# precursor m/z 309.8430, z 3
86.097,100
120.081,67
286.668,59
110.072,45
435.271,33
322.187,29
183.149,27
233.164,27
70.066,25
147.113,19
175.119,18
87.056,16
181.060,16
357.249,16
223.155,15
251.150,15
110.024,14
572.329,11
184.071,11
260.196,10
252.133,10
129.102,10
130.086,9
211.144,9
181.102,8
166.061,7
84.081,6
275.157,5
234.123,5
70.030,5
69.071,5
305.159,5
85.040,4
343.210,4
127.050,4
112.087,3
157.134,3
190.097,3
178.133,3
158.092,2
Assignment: NGAIHIFR, almost certain, 99%
Molecular formula: C42H66N14O10; Precursor mass error: -1.6 ppm; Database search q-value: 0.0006; Taxon: Homo sapiens; Stretches of unproven order: N1-A3
Peak annotations: Imm-L/I 86.097, a1 87.056, Imm-H 110.072, Imm-R-NH3 112.087, Imm-F 120.081, y1-NH3 158.092, y1 175.119, int IH-CO 223.155, int IH 251.150, y4 2+ 286.668, y2-NH3 305.159, y2 322.187, y5 2+ 343.210, y3 435.271, y4 572.329

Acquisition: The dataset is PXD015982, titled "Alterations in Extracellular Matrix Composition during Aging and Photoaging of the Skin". The sample was obtained from Homo sapiens. Experimental condition: material: skin, forearm (sun-exposed). Digestion protease: trypsin. The experiment used LTQ Orbitrap Velos as its mass spectrometer.